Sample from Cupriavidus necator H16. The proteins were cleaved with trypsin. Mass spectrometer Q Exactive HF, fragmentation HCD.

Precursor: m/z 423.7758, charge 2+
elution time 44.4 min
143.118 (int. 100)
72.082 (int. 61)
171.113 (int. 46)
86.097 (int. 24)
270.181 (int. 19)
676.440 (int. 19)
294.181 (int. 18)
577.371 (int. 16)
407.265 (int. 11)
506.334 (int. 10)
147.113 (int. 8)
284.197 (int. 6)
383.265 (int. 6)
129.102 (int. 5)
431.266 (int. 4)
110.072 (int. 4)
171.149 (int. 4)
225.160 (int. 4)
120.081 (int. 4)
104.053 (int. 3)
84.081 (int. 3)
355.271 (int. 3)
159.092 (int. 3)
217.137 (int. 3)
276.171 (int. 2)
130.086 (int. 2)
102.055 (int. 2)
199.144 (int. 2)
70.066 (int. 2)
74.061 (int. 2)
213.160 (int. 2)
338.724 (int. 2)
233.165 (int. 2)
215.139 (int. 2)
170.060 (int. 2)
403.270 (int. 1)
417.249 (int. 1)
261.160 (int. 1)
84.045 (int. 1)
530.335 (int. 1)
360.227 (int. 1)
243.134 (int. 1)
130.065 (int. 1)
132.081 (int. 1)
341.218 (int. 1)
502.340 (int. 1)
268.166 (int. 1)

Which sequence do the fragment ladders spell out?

Precursor record: m/z 423.7758 | charge 2+ | neutral mass 845.537 Da.

y series (read from the C-terminus; start 19.018, water plus a proton):
y1 147.113: +128.095 = K
y2 294.181: +147.068 = F
y3 407.265: +113.084 = L/I
y4 506.334: +99.069 = V
y5 577.371: +71.037 = A
y6 676.440: +99.069 = V
Beyond the last y ion, up to the whole peptide (MH+): 170.10 = possibly A + V, or G + L/I

b ions, from the N-terminus, starting at a proton (1.007):
b2 171.113: +170.106 = possibly A + V, or G + L/I
b3 270.181: +99.068 = V
b4 341.218: +71.037 = A

Sequence with mass gaps: (170.106 Da)VAVLFK. L stands for leucine or isoleucine, which have the same mass.

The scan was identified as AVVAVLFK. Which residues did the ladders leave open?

The gap of 170.106 is AV, calculated 170.106.
Total: 845.537 Da calculated, 845.537 Da from the precursor.

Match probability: 0.99
Fragment matches: [(72.082, "imm V"), (84.081, "imm K-17"), (86.097, "imm L/I"), (120.081, "imm F"), (129.102, "y1-18"), (130.086, "y1-17"), (143.118, "a2"), (147.113, "y1"), (171.113, "b2"), (171.149, "int VV-28"), (199.144, "int VV"), (213.160, "int VL"), (233.165, "int LF-28"), (261.160, "int LF"), (270.181, "b3"), (276.171, "y2-18"), (284.197, "int AVL"), (294.181, "y2"), (338.724, "y6^2+"), (341.218, "b4"), (360.227, "int VLF"), (383.265, "int VAVL"), (407.265, "y3"), (431.266, "int AVLF"), (506.334, "y4"), (577.371, "y5"), (676.440, "y6")]